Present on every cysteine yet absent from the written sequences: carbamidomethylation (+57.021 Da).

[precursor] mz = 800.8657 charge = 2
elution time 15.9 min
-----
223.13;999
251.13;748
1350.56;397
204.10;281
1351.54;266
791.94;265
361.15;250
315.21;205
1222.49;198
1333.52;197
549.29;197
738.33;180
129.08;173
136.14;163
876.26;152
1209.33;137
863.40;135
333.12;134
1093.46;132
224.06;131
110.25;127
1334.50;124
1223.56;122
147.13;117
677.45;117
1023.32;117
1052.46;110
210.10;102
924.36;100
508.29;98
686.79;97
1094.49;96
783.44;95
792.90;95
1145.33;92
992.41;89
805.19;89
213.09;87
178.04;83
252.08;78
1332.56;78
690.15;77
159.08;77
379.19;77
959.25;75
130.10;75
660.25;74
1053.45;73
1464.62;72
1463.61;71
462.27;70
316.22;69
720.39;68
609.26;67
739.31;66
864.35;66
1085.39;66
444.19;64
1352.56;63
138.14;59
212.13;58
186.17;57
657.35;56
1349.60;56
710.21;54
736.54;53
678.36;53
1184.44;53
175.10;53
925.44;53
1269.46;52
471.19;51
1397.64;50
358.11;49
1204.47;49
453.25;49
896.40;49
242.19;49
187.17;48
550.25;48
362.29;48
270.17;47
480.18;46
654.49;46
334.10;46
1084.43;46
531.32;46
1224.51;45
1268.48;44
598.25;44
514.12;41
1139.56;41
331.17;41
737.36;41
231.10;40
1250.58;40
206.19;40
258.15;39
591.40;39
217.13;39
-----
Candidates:
* HIQETEWQSQ[Deamidated]EGK [firm, 99%]
Mods: deamidation on Q10; Chemical formula: C68H101N19O26; Theoretical neutral mass: 1599.7165 Da; Intensity explained: 68%; Bonds covered: 12 of 12; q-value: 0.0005; Protein match: SPARC-like protein 1 (SPARCL1, Q14515); Neutral mass: 1599.717 Da; Order not shown by the fragments: none
What each peak is: 223.13 -> a(2); 251.13 -> b(2); 1350.56 -> y(11); 204.10 -> y(2); 1351.54 -> y(11) 13C; 791.94 -> p-18^2; 361.15 -> b(3)-18; 315.21 -> y(3)-18; 1222.49 -> y(10); 1333.52 -> y(11)-17; 549.29 -> y(5); 738.33 -> b(6); 129.08 -> y(1)-18; 863.40 -> y(7); 333.12 -> y(3); 1093.46 -> y(9); 1334.50 -> y(11)-17 13C; 1223.56 -> y(10) 13C; 147.13 -> y(1); 677.45 -> y(6); 1052.46 -> b(8); 924.36 -> b(7); 508.29 -> b(4); 1094.49 -> y(9) 13C; 992.41 -> y(8); 1332.56 -> y(11)-18; 159.08 -> imm(W); 379.19 -> b(3); 660.25 -> y(6)-17; 1053.45 -> b(8) 13C; 1464.62 -> y(12) 13C; 1463.61 -> y(12); 462.27 -> y(4); 720.39 -> b(6)-18; 609.26 -> b(5); 739.31 -> b(6) 13C; 864.35 -> y(7) 13C; 444.19 -> y(4)-18; 186.17 -> y(2)-18; 678.36 -> y(6) 13C; 925.44 -> b(7) 13C; 1397.64 -> b(11); 1204.47 -> y(10)-18; 896.40 -> a(7); 550.25 -> y(5) 13C; 480.18 -> a(4); 531.32 -> y(5)-18; 1268.48 -> b(10); 1139.56 -> b(9); 1250.58 -> b(10)-18; 591.40 -> b(5)-18

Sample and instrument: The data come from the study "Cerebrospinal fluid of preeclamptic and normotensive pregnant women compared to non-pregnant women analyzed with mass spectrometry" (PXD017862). Organism of origin: Homo sapiens. Conditions of this sample: material: cerebrospinal fluid. The enzyme used for digestion was trypsin. Acquisition: HCD on Orbitrap Fusion Lumos. The fragment scans are low resolution (about ±0.5 m/z).